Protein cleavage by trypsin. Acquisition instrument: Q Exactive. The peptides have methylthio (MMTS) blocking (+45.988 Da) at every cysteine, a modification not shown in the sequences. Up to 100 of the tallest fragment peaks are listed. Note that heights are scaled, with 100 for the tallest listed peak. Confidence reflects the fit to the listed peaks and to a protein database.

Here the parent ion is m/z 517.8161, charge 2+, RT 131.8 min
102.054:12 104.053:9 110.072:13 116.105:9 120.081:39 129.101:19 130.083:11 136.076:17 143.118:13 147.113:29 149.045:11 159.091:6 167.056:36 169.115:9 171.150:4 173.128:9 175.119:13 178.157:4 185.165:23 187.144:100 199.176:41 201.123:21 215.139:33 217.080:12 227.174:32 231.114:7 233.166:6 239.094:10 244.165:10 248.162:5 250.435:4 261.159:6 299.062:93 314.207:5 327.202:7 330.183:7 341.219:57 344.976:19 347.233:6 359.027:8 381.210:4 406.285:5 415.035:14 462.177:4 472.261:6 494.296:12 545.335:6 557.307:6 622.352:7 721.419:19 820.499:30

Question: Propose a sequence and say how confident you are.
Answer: {"TLVVQFTVK": "high, 99%"}

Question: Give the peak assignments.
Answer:
immonium F: 120.081
y1-H2O: 129.101
y1: 147.113
a2: 187.144
b2: 215.139
b3: 314.207
internal VVQ: 327.202
y3: 347.233
y4: 494.296
y5: 622.352
y6: 721.419
y7: 820.499

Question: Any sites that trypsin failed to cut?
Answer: None present.

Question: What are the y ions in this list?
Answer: y1, y3, y4, y5, y6 and y7.

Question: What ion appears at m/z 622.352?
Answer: The identity of the m/z 622.352 peak is y5: the last 5 residues (QFTVK), charge 1+.

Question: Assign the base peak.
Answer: Peak at m/z 187.144, assigned a2: the first 2 residues (TL), charge 1+, minus CO.